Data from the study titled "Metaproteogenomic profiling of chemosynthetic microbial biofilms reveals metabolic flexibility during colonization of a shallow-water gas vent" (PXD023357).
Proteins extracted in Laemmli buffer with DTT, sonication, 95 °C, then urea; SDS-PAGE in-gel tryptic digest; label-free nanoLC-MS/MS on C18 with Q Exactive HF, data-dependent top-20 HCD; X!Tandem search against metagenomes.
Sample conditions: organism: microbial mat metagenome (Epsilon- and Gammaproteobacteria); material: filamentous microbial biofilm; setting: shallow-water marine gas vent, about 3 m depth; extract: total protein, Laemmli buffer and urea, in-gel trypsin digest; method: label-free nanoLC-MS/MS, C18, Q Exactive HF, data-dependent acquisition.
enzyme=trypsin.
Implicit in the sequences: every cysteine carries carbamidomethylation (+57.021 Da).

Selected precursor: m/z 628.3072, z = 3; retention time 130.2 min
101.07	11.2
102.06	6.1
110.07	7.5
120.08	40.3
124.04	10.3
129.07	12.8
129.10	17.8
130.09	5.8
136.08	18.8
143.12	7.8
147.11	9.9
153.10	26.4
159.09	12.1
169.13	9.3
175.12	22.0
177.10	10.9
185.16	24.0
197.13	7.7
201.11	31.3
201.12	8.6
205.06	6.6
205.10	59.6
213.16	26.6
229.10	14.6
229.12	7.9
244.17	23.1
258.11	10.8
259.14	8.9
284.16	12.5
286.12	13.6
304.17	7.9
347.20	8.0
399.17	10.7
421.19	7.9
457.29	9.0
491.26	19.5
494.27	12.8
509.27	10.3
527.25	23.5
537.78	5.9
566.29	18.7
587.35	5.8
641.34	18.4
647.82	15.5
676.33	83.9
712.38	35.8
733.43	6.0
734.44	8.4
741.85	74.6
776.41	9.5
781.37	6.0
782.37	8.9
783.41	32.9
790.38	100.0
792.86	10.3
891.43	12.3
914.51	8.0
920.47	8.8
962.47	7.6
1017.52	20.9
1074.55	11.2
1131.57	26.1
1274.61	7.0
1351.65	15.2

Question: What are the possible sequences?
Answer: FGVPMGYGGPHAAFFATR
Est. probability: 0.99
Next best: n/a

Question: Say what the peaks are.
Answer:
790.38: y15++
676.33: y13++
741.85: y14++
205.10: b2
120.08: imm(F)
712.38: y6
783.41: y7
201.11: int. PM-CO
1131.57: y11
527.25: y15+++
175.12: y1
1017.52: y9
136.08: imm(Y)
566.29: y11++
641.34: y5
647.82: y12++
1351.65: y13
229.10: int. PM
286.12: int. PMG
494.27: y4
1074.55: y10
177.10: a2
509.27: y9++
169.13: int. VP-CO
259.14: y2-NH3
920.47: y8
347.20: y3
304.17: b3
197.13: int. VP
110.07: imm(H)
781.37: y15-H2O++
537.78: y10++